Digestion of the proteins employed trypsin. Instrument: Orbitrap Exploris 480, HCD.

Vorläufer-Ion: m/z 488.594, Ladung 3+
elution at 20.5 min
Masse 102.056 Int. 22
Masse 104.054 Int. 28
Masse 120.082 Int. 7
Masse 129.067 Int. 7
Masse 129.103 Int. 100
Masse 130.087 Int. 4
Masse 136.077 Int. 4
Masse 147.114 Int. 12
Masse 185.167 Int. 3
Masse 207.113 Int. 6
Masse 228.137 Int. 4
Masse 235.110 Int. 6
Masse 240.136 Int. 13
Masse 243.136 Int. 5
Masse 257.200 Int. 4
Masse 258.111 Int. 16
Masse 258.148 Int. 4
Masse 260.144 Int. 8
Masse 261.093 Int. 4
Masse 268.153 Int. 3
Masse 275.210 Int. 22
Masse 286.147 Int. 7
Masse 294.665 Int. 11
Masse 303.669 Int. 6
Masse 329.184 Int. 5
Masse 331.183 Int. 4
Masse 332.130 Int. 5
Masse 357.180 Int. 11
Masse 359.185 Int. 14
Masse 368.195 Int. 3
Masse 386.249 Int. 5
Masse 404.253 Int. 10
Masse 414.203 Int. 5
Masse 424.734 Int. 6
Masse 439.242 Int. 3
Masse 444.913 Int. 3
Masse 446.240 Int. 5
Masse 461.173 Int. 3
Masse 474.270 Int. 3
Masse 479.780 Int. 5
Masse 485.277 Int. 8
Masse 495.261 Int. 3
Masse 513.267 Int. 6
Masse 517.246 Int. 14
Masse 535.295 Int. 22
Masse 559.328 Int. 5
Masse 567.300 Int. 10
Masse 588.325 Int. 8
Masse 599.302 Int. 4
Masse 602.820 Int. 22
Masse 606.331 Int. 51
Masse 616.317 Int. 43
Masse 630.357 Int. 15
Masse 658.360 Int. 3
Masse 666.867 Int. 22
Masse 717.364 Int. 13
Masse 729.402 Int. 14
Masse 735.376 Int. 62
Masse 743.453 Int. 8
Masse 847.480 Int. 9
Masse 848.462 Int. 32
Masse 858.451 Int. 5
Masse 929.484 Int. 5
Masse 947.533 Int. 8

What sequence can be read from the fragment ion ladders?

The precursor at m/z 488.594 with charge 3+ has a neutral mass of 1462.760 Da.

For the y series, read from the C-terminus and start from water plus a proton (19.018):
y1 147.114: +128.096 = K
y2 275.210: +128.096 = K
y3 404.253: +129.043 = E
y4 535.295: +131.042 = M
y5 606.331: +71.036 = A
y6 735.376: +129.045 = E
y7 848.462: +113.086 = L/I
y8 947.533: +99.071 = V
Remainder from the last y ion to MH+: 516.23 = a gap that this step does not resolve

b ladder (N-terminus first), start = proton (1.007):
b2 260.144: +259.137 = a gap that may be K + M (this step gives no order)
b3 331.183: +71.039 = A
b? 517.246: +186.063 = a gap that may be W, or A + D, or E + G (this step gives no order)
b? 616.317: +99.071 = V
b? 729.402: +113.085 = L/I
b? 858.451: +129.049 = E
b? 929.484: +71.033 = A

Sequence with mass gaps: (259.137 Da)A(186.063 Da)VLEAMEKK. L stands for leucine or isoleucine, which have the same mass.

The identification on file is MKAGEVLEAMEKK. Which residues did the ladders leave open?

259.137 Da is MK, whose residues add up to 259.135.
186.063 Da is GE, whose residues add up to 186.064.
Peptide mass: 1462.752 Da (calculated).

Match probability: 0.99
What each peak is: 102.056 [imm. E] | 104.054 [imm. M] | 129.067 [internal AG] | 129.103 [y_1-H2O] | 130.087 [y_1-NH3] | 147.114 [y_1] | 240.136 [internal EK-H2O] | 243.136 [internal LE] | 257.200 [y_2-H2O] | 258.111 [internal AGE] | 258.148 [internal EK] | 260.144 [b_2] | 261.093 [internal ME] | 268.153 [y_4++] | 275.210 [y_2] | 294.665 [y_5-H2O++] | 303.669 [y_5++] | 331.183 [b_3] | 332.130 [internal EAM] | 357.180 [internal AGEV] | 359.185 [y_6-H2O++] | 368.195 [y_6++] | 404.253 [y_3] | 424.734 [y_7++] | 444.913 [y_12+++] | 461.173 [internal EAME] | 474.270 [y_8++] | 517.246 [b_5] | 535.295 [y_4] | 567.300 [y_10++] | 588.325 [y_5-H2O] | 602.820 [y_11++] | 606.331 [y_5] | 616.317 [b_6] | 658.360 [y_12-NH3++] | 666.867 [y_12++] | 717.364 [y_6-H2O] | 729.402 [b_7] | 735.376 [y_6] | 848.462 [y_7] | 858.451 [b_8] | 929.484 [b_9] | 947.533 [y_8]